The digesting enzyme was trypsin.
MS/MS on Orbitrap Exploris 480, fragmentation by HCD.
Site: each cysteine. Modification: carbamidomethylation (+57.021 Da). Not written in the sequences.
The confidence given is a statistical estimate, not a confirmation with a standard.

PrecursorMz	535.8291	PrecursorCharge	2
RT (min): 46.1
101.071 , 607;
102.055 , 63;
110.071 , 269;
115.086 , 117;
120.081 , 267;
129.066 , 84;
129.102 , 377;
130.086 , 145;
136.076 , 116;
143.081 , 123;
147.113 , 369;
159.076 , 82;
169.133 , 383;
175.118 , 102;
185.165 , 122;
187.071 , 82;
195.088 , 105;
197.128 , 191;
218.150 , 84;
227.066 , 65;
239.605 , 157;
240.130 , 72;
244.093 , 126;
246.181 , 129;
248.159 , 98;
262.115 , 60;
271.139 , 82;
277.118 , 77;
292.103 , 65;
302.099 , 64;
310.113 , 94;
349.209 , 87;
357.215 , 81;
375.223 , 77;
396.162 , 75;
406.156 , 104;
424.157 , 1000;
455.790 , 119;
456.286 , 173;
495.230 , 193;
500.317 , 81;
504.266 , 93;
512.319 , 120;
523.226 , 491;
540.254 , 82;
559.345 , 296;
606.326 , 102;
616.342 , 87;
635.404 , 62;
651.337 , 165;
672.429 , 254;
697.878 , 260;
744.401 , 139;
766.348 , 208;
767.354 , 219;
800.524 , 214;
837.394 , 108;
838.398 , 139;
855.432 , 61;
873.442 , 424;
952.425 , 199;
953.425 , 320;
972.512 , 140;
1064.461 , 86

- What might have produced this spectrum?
  1. AAQKLPITTK: secure

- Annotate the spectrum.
  147.113 [y1], 248.159 [y2], 349.209 [y3], 559.345 [y5], 672.429 [y6], 800.524 [y7], 500.317 [y9(2+)], 143.081 [b2], 271.139 [b3], 512.319 [b5], 129.102 [y1-H2O], 130.086 [y1-NH3], 455.790 [y8-H2O(2+)], 456.286 [y8-NH3(2+)], 115.086 [a2], 101.071 [imm. Q]